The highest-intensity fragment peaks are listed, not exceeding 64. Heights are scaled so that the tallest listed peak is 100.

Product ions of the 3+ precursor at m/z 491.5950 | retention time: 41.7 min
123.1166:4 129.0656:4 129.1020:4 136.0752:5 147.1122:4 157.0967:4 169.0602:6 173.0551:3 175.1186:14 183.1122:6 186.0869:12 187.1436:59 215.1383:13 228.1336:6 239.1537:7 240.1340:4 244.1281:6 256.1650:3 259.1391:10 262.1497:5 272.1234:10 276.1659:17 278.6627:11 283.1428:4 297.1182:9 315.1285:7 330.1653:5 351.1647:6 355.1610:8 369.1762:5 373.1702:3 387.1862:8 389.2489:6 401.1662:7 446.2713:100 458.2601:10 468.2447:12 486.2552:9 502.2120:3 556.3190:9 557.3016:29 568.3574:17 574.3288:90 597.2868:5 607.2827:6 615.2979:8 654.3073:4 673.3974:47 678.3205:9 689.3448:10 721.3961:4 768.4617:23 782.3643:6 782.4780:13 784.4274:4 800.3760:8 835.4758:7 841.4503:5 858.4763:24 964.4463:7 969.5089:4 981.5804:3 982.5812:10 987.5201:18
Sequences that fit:
* TLDGVEGQVQGITR [very high]
Modified residues: none | Elemental formula: C61H105N19O23 | Cleavages seen: 11 of 13 | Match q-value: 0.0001 | Source protein: UPF0478 protein SAV1739 (SAV1739, Q99TC5) | Stretches of unproven order: T1-L2, G7-Q8
Fragment ions: 175.12 y1 +R; 276.17 y2 +T; 389.25 y3 +I; 446.27 y4 +G; 574.33 y5 +Q; 673.40 y6 +V; 858.48 y8 +GQ; 987.52 y9 +E; 215.14 b2 +TL; 330.17 b3 +D; 387.19 b4 +G; 486.26 b5 +V; 615.30 b6 +E; 800.38 b8 +GQ; 259.14 y2-NH3; 556.32 y5-H2O; 557.30 y5-NH3; 278.66 y5-H2O++; 784.43 y7-NH3; 841.45 y8-NH3; 969.51 y9-H2O; 369.18 b4-H2O; 468.24 b5-H2O; 597.29 b6-H2O; 654.31 b7-H2O; 782.36 b8-H2O; 187.14 a2; 458.26 a5; 129.10 int(GV-CO); 157.10 int(GV); 173.06 int(DG); 186.09 int(GQ); 228.13 int(QV); 272.12 int(DGV); 297.12 int(EGQ-H2O); 315.13 int(EGQ); 401.17 int(DGVE)

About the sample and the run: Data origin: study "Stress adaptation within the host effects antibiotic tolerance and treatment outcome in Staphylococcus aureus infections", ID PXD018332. Sample species: Staphylococcus aureus. Insoluble protein fraction digested with trypsin by microwave-assisted digestion (60°C, 30 min), dried, dissolved in 0.1% formic acid; nanoAcquity UPLC coupled to Q Exactive, HCD fragmentation. Conditions of this sample: extract: insoluble protein fraction, trypsin digest. Enzymatic digestion was performed using trypsin. Mass spectrometer used: Q Exactive.